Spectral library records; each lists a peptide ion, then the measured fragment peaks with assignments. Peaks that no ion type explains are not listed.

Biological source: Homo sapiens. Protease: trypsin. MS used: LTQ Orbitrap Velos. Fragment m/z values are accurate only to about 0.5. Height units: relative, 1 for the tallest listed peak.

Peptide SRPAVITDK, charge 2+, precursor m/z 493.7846
    227.0(0.048) [b2-NH3]
    262.0(0.044) [y2]
    363.1(0.079) [y3]
    476.1(0.110) [y4]
    483.2(0.026) [a5]
    484.5(1.000) [prec-H2O²⁺]
    511.2(0.077) [b5]
    512.1(0.012) [b5+i]
    624.3(0.122) [b6]
    625.2(0.048) [b6+i]
    743.3(0.138) [y7]
    744.2(0.052) [y7+i]
    840.4(0.170) [b8]
    841.3(0.069) [b8+i]
Confidence in the match: 99%